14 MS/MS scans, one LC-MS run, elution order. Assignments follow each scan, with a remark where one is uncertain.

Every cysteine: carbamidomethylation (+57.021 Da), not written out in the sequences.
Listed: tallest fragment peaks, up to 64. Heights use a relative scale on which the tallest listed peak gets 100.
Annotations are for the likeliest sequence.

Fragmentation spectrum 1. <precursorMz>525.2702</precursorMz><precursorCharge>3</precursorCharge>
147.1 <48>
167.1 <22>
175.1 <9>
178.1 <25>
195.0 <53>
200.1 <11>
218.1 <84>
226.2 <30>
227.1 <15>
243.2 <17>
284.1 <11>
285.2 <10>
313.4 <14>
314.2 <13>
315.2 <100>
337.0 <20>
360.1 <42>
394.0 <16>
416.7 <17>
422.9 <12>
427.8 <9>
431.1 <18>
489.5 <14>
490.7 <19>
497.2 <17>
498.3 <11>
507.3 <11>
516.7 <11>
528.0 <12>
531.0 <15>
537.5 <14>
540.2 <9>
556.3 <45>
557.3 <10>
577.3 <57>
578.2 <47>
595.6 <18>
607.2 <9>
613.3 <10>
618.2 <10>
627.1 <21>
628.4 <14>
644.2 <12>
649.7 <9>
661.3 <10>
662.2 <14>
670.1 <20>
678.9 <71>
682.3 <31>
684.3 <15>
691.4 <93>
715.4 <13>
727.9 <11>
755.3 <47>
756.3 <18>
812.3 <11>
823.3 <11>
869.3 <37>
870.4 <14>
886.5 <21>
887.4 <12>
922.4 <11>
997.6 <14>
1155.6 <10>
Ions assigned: 147.1 (y1), 167.1 (y3 2+), 200.1 (y2-H2O), 218.1 (y2), 556.3 (b4), 557.3 (b4 iso1), 577.3 (y5), 627.1 (b5), 678.9 (b11 2+), 755.3 (b6), 756.3 (b6 iso1), 869.3 (b7), 870.4 (b7 iso1)
Peptide call: (fo)-ERIEAQNKPFDAK, probability 0.80; or something else, probability 0.20

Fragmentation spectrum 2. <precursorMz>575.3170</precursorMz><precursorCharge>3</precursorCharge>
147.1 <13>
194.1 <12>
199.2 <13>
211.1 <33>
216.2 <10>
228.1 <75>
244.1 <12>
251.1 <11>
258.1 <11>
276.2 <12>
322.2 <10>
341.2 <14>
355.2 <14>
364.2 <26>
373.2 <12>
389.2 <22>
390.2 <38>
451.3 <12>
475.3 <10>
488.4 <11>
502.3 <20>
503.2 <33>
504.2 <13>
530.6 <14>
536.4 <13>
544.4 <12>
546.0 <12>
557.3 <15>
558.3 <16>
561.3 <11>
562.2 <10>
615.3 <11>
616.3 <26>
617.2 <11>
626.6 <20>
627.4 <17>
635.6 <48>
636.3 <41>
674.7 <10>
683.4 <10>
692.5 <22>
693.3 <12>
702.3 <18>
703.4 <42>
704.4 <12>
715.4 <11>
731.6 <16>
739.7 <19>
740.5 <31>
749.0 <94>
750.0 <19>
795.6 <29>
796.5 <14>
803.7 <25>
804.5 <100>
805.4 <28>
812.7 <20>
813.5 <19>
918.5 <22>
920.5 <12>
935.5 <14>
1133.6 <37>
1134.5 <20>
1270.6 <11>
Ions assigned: 147.1 (y1), 211.1 (b2-NH3), 228.1 (b2), 258.1 (y2-H2O), 276.2 (y2), 341.2 (b3), 373.2 (y3-NH3), 390.2 (y3), 502.3 (b9-H2O 2+), 503.2 (y4), 504.2 (y4 iso1), 558.3 (y10-H2O 2+), 616.3 (y5), 617.2 (y5 iso1), 635.6 (y11 2+), 692.5 (y12 2+), 703.4 (y6), 704.4 (y6 iso1), 749.0 (y13 2+), 804.5 (y7), 805.4 (y7 iso1), 918.5 (y8), 920.5 (b8), 1133.6 (y10), 1134.5 (y10 iso1), 1270.6 (y11)
Peptide call: VQLLHSQNTSLINT(fo)K, probability 0.90
Bond coverage: 12 of 14
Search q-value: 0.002
From protein: Myosin-13 (MYH13, Q9UKX3)
Residues whose order the peaks leave open: V1-Q2, S6-Q7

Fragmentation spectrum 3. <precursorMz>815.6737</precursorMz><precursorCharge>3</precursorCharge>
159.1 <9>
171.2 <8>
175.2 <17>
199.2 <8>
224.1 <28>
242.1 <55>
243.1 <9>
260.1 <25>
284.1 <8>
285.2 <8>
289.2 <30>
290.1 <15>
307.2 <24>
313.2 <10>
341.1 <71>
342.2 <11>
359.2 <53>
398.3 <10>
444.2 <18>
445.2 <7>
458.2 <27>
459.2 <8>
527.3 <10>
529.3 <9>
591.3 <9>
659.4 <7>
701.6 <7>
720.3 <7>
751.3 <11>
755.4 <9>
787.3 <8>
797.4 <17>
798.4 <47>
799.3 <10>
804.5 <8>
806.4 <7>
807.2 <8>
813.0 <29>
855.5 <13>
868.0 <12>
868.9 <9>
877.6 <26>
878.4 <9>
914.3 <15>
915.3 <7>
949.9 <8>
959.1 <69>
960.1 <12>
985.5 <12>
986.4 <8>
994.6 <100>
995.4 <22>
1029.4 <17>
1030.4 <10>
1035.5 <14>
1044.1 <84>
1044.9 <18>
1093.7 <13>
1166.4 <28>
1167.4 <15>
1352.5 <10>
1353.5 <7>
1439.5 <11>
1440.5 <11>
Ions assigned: 159.1 (imm. W), 242.1 (b3-H2O), 260.1 (b3), 289.2 (y2-H2O), 307.2 (y2), 341.1 (b4-H2O), 359.2 (b4), 444.2 (y3), 445.2 (y3 iso1), 458.2 (b5), 459.2 (b5 iso1), 529.3 (b6), 591.3 (y4), 720.3 (y10 2+), 751.3 (y5), 787.3 (y19 3+), 813.0 (y12 2+), 877.6 (y13 2+), 914.3 (y6), 915.3 (y6 iso1), 949.9 (y14-H2O 2+), 959.1 (y14 2+), 985.5 (y15-H2O 2+), 994.6 (y15 2+), 1029.4 (y7), 1030.4 (y7 iso1), 1044.1 (y16 2+), 1093.7 (y17 2+), 1166.4 (y8), 1167.4 (y8 iso1), 1352.5 (y9), 1353.5 (y9 iso1), 1439.5 (y10), 1440.5 (y10 iso1)
Peptide call: (fo)-GSSVVAYEGQSWHDYCFHCK, probability 0.85; or something else, probability 0.15
Bond coverage: 16 of 19
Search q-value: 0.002
Residues whose order the peaks leave open: G9-Q10, C19-K20

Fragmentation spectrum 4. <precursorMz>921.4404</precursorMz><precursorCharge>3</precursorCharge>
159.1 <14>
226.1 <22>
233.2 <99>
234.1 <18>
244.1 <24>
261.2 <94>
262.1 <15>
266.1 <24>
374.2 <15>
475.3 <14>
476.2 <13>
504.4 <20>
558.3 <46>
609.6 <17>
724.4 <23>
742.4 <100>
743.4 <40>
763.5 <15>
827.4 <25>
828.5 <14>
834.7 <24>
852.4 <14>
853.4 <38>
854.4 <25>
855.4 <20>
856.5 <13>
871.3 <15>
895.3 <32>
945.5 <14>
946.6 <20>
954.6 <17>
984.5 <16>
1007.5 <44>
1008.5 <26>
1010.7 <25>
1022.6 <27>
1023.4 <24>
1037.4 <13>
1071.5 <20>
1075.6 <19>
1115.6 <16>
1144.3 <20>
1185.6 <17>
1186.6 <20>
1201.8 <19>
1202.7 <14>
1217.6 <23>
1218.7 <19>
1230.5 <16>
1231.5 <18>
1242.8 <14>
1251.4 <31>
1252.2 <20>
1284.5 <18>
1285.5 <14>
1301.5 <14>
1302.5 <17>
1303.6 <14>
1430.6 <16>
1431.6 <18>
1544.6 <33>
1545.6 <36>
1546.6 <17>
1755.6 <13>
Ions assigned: 159.1 (imm. W), 233.2 (a2), 244.1 (y2-NH3 or b2-NH3), 261.2 (y2 or b2), 374.2 (y3), 475.3 (b4), 504.4 (y9 2+), 558.3 (y5), 609.6 (y11 2+), 724.4 (y7-H2O), 742.4 (y7), 743.4 (y7 iso1), 827.4 (a7), 834.7 (y22 3+ or b22 3+), 852.4 (y8-H2O), 946.6 (b16 2+), 984.5 (b8), 1007.5 (y9), 1008.5 (y9 iso1), 1010.7 (b17 2+), 1022.6 (y18 2+), 1115.6 (b9 or y19 2+), 1144.3 (y20 2+), 1185.6 (b21-H2O 2+), 1201.8 (y21 2+), 1217.6 (y11), 1218.7 (y11 iso1), 1230.5 (b10), 1251.4 (b22 2+ or y22 2+), 1301.5 (b11), 1430.6 (b12), 1544.6 (b13), 1545.6 (b13 iso1)
Peptide call: FIVDGWHEMDAENPLHQPSPSLNK isolated at M+1, probability 0.85; or something else, probability 0.15
Bond coverage: 13 of 23
From protein: Hydroxyacyl-coenzyme A dehydrogenase, mitochondrial (HADH, Q16836)
Residues whose order the peaks leave open: F1-V3, G5-W6, H7-E8, M9-D10, P14-L15, P18-S19, P20-S21, L22-K24

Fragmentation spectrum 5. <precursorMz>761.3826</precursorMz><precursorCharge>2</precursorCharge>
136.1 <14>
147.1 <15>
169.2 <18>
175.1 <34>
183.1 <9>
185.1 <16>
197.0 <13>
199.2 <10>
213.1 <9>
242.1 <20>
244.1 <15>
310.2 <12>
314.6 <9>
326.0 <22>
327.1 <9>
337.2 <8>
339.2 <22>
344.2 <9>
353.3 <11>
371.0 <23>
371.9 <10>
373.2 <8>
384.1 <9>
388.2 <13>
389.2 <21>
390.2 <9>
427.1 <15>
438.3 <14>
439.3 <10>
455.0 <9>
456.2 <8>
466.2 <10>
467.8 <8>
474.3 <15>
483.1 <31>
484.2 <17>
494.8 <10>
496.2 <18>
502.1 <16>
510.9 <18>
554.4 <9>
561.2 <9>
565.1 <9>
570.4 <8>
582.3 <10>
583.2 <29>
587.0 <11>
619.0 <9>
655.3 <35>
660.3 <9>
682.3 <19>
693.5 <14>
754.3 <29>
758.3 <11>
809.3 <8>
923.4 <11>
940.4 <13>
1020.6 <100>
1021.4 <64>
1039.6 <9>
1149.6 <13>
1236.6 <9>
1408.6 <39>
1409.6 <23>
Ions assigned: 136.1 (imm. Y), 147.1 (y1), 310.2 (y2), 373.2 (b4), 496.2 (y3), 502.1 (b5), 510.9 (y8 2+), 582.3 (b6-NH3), 583.2 (y4), 619.0 (y10 2+), 682.3 (y5), 923.4 (y7), 1020.6 (y8), 1021.4 (y8 iso1), 1149.6 (y9), 1236.6 (y10), 1408.6 (y12), 1409.6 (y12 iso1)
Peptide call: IN(deam)GSEPLQVSWYK, probability 0.99
Bond coverage: 10 of 12
From protein: Titin (TTN, Q8WZ42)
Residues whose order the peaks leave open: N2-G3, L7-Q8

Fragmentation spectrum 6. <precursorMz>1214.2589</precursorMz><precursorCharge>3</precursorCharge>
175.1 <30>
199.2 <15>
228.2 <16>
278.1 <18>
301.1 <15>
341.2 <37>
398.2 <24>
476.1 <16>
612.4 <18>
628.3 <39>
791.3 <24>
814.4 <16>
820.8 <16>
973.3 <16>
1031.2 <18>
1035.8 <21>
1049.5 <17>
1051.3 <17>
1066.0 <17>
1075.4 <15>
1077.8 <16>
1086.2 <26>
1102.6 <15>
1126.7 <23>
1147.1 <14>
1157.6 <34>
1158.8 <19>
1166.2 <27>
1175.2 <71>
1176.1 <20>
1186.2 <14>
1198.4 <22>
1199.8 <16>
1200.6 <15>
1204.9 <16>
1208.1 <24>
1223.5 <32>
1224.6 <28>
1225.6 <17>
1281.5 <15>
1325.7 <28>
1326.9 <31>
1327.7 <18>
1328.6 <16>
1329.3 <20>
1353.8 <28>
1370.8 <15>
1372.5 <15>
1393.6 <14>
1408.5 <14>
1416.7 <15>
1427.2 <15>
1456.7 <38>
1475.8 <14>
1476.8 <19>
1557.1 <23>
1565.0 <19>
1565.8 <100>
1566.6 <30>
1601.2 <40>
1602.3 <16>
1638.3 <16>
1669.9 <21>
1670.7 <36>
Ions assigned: no ion series assigned
Peptide call: not identified

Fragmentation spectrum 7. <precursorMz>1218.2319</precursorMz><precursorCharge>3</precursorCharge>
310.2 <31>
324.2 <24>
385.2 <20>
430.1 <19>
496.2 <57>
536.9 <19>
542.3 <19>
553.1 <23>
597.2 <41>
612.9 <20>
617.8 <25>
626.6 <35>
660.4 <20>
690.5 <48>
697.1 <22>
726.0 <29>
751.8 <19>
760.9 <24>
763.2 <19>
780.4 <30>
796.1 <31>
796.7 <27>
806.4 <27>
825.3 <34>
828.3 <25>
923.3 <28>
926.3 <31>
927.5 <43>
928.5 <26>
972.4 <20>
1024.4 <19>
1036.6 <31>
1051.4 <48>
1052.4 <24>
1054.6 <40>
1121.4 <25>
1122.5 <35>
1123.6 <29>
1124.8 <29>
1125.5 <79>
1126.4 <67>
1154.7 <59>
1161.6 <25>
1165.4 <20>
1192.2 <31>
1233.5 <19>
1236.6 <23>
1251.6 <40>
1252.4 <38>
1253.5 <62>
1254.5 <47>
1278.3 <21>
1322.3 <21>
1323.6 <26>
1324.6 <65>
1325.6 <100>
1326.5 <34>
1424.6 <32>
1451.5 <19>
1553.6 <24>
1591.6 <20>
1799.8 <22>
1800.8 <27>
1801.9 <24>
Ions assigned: 310.2 (y2), 496.2 (y3), 597.2 (y4), 690.5 (b13 2+), 726.0 (b14 2+), 806.4 (b7-H2O), 825.3 (y6), 923.3 (b8), 926.3 (y7), 1051.4 (b9), 1052.4 (b9 iso1), 1054.6 (y8), 1122.5 (b10), 1123.6 (b10 iso1), 1125.5 (y9), 1126.4 (y9 iso1), 1165.4 (y21 2+), 1233.5 (b11-H2O), 1236.6 (y10-NH3), 1251.6 (b11), 1253.5 (y10), 1254.5 (y10 iso1), 1324.6 (y11), 1799.8 (y15), 1800.8 (y15 iso1)
Peptide call: EQSVHNEVQAEAGASAMLSCEVAQAQTEVTWYK isolated at M+1, probability 0.80; or EQSVHNEVQAEAGASAMLSCEVAQ(deam)AQTEVTWYK, probability 0.05
From protein: Obscurin (OBSCN, Q5VST9)

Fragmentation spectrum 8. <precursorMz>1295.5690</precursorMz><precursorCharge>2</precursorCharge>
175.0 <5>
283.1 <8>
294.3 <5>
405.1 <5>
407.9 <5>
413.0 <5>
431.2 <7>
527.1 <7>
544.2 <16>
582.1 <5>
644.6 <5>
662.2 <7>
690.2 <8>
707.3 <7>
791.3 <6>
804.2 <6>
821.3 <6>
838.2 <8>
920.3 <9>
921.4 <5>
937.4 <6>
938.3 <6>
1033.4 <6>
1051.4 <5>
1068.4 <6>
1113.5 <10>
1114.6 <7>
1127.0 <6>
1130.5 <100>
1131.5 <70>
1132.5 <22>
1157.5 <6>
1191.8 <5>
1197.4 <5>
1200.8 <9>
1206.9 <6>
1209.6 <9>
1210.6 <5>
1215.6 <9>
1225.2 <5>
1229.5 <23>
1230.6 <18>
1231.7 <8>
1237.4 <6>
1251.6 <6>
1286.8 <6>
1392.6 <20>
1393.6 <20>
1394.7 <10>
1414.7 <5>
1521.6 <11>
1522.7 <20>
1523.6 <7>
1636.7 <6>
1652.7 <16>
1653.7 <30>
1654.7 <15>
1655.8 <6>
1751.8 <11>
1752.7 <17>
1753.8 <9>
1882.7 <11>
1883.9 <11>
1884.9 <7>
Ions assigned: no ion series assigned
Peptide call: no reliable match

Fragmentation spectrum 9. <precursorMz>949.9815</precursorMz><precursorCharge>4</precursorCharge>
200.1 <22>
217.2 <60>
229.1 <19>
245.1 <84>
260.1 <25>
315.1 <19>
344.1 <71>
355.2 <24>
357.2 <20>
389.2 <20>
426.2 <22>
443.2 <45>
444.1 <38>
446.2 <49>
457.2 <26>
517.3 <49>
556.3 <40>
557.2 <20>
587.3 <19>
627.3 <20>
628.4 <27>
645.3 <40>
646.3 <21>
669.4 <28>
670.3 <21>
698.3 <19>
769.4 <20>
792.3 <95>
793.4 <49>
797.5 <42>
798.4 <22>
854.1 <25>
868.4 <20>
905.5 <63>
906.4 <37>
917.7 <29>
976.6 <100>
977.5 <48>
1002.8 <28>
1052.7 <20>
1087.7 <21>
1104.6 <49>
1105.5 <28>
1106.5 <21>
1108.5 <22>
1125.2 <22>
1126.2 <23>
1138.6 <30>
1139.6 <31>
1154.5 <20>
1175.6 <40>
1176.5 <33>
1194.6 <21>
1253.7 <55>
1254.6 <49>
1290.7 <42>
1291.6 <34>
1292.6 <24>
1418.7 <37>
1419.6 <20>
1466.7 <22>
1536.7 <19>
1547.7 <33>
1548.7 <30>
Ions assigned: 217.2 (a2), 245.1 (b2), 260.1 (y2), 344.1 (b3), 389.2 (y3), 443.2 (b4), 446.2 (y4), 517.3 (y5), 556.3 (b5), 557.2 (b5 iso1), 627.3 (y6-H2O), 645.3 (y6), 646.3 (y6 iso1), 669.4 (b6), 769.4 (b14 2+ or a7), 792.3 (y7), 793.4 (y7 iso1), 797.5 (b7), 798.4 (b7 iso1), 868.4 (b8), 905.5 (y8), 906.4 (y8 iso1), 976.6 (y9 or b18 2+), 1104.6 (y10), 1105.5 (y10 iso1), 1139.6 (b10), 1175.6 (y11), 1176.5 (y11 iso1), 1290.7 (y12), 1291.6 (y12 iso1), 1418.7 (y13), 1419.6 (y13 iso1), 1466.7 (b13), 1547.7 (y14), 1548.7 (y14 iso1)
Peptide call: MLVVLLQANR(cit)DPDAGIDEAQVEQDAQALFQAGELK, probability 0.80; or MLVVLLQANRDPDAGIDEAQVEQDAQ(deam)ALFQAGELK, probability 0.05; or something else, probability 0.15
The doubt is over which residue is modified.
From protein: Annexin A5 (ANXA5, P08758)

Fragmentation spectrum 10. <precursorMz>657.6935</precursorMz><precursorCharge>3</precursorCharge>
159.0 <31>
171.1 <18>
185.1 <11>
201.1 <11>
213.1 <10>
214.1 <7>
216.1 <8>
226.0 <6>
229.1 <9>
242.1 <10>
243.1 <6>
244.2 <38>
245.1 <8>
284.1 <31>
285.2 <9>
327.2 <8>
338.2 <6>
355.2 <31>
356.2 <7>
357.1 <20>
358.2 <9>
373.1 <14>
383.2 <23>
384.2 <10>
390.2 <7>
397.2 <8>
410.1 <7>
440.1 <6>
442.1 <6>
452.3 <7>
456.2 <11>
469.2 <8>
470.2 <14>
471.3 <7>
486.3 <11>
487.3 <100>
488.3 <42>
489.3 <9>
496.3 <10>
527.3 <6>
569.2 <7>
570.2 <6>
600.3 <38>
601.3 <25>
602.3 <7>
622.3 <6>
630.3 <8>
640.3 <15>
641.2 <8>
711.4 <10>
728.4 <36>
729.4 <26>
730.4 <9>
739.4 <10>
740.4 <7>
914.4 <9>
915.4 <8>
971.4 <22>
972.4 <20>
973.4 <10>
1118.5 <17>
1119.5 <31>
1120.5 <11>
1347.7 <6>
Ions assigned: 159.0 (imm. W), 171.1 (b2), 244.2 (y4 2+), 284.1 (b3), 355.2 (a4), 373.1 (y3-NH3), 383.2 (b4), 390.2 (y3), 469.2 (y4-H2O), 470.2 (y4-NH3), 486.3 (y8 2+), 487.3 (y4), 488.3 (y4 iso1), 496.3 (b5), 600.3 (y5), 622.3 (b11 2+), 711.4 (y6-NH3), 728.4 (y6), 914.4 (y7), 971.4 (y8), 1118.5 (y9)
Peptide call: AVIVIQ(deam)DIFGWQLPNTR, probability 0.50; or AVIVIQDIFGWQ(deam)LPNTR, probability 0.35
The doubt is over which residue is modified.
From protein: Carboxymethylenebutenolidase homolog (CMBL, Q96DG6)

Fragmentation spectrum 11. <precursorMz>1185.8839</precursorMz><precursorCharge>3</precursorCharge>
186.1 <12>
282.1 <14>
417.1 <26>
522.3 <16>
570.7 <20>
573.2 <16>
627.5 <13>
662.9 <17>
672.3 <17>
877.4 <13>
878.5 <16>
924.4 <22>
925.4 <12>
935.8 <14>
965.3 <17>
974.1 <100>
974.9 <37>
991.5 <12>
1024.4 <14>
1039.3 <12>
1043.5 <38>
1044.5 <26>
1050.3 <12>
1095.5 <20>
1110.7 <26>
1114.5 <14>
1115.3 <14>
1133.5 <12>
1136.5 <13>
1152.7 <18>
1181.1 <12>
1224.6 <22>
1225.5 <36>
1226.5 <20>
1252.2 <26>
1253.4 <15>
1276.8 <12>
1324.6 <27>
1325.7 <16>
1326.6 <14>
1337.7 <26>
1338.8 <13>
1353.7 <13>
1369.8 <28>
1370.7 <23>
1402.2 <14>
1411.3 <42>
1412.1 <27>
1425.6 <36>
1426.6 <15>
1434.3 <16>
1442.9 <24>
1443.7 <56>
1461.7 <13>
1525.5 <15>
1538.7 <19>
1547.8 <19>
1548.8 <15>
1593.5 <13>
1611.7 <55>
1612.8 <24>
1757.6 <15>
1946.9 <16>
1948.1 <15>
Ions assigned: 186.1 (b3), 417.1 (y3), 573.2 (b7), 672.3 (b8), 877.4 (y7), 935.8 (y15 2+), 1024.4 (y8), 1050.3 (y17 2+), 1095.5 (y9), 1114.5 (y18 2+), 1224.6 (y10), 1252.2 (y20 2+), 1442.9 (y23 2+), 1593.5 (y26 2+), 1611.7 (y13-NH3), 1612.8 (y13-NH3 iso1)
Peptide call: AGGANSN(deam)VFSM(ox)FEQTQIQEFKEAFTIMDQNR, probability 0.45; or AGGAN(deam)SNVFSM(ox)FEQTQIQEFKEAFTIMDQNR, probability 0.25; or AGGANSNVFSM(ox)FEQTQIQEFKEAFTIMDQNR isolated at M+1, probability 0.25
From protein: Myosin regulatory light chain 2, ventricular/cardiac muscle isoform (MYL2, P10916)

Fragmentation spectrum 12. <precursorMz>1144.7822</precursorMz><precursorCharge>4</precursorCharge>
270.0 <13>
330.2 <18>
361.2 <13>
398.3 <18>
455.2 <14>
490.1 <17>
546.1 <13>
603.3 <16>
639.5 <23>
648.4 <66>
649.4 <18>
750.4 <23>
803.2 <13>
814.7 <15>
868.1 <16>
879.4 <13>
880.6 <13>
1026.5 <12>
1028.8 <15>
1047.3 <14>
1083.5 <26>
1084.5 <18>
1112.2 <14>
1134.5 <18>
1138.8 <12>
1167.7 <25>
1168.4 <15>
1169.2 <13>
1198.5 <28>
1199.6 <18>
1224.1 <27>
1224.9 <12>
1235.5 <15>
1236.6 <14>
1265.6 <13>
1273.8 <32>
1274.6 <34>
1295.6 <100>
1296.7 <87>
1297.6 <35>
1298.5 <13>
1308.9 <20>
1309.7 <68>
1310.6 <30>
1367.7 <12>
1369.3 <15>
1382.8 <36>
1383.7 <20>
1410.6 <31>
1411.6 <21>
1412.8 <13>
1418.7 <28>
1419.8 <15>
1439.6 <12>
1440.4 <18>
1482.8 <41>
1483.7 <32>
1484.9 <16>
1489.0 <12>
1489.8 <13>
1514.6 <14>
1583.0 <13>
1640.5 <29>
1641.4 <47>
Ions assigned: no ion series assigned
Peptide call: no reliable match

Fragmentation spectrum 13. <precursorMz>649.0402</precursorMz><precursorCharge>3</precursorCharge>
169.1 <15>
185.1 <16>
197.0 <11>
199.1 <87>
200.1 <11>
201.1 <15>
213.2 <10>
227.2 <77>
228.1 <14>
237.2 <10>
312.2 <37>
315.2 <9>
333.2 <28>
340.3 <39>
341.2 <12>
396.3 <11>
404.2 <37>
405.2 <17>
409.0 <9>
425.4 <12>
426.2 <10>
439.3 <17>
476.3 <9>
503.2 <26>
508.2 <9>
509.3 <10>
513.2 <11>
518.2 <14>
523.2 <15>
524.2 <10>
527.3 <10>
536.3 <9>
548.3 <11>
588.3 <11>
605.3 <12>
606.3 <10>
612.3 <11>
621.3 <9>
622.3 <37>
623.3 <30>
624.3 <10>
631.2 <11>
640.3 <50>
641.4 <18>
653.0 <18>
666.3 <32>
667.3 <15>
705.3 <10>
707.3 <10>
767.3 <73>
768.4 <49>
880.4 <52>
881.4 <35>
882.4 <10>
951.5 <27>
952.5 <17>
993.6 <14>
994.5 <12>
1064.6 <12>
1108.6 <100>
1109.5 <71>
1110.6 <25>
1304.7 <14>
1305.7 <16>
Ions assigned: 199.1 (a2), 227.2 (b2), 312.2 (a3), 315.2 (y2-H2O), 333.2 (y2), 340.3 (b3), 404.2 (y3), 439.3 (b4), 503.2 (y4), 640.3 (b12 2+), 653.0 (y11 2+), 666.3 (y5), 667.3 (y5 iso1), 767.3 (y6), 880.4 (y7), 881.4 (y7 iso1), 993.6 (y8), 1108.6 (y9), 1109.5 (y9 iso1), 1304.7 (y11)
Peptide call: LLIVSN(deam)PVDILTYVAWK, probability 0.99
Bond coverage: 12 of 16
Residues whose order the peaks leave open: S5-N6, P7-V8, W16-K17

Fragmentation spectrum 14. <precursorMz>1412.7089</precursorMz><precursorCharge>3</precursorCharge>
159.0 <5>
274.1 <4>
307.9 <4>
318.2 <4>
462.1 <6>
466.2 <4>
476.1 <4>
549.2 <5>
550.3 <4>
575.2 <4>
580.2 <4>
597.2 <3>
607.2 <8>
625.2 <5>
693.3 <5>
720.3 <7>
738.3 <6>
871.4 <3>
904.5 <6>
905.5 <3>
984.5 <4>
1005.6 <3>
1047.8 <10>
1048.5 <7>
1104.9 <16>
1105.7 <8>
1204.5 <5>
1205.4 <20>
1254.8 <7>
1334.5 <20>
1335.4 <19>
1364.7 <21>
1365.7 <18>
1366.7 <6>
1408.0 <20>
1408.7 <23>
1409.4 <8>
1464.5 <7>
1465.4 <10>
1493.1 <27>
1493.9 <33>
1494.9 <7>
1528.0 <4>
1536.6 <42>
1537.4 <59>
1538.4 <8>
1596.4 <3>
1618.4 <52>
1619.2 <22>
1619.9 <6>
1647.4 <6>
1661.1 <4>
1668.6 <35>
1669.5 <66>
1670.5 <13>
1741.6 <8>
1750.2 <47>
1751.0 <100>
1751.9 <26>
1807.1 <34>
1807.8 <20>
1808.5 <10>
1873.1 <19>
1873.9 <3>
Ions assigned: 159.0 (imm. W), 307.9 (b3), 462.1 (y4-H2O), 466.2 (a4), 476.1 (b4-H2O), 597.2 (a5), 607.2 (b5-H2O), 625.2 (b5), 720.3 (b6-H2O), 738.3 (b6), 904.5 (y8), 905.5 (y8 iso1), 984.5 (b8-H2O), 1005.6 (y9), 1047.8 (y17 2+), 1104.9 (y18 2+), 1334.5 (y22 2+), 1364.7 (y12), 1365.7 (y12 iso1), 1408.0 (y23 2+), 1464.5 (y24 2+), 1493.1 (y25 2+), 1536.6 (y26 2+), 1668.6 (y28 2+), 1750.2 (y29 2+)
Peptide call: YGSWMIYTYSGLFCVTVNPYK(me3)WLPVYTPEVVAAYR, probability 0.35; or something else, probability 0.65

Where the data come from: Sample: Homo sapiens. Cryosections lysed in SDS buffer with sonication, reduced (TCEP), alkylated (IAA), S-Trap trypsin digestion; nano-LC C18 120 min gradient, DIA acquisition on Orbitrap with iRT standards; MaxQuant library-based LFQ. Experimental condition: material: skeletal muscle biopsy; clinical group: healthy (no neuromuscular disorder); extract: whole tissue protein lysate, tryptic digest. Digest: trypsin. The fragmentation method was HCD, and the measurements were made on Orbitrap Fusion Lumos. Low-resolution MS/MS; allow 0.5 m/z on fragment masses.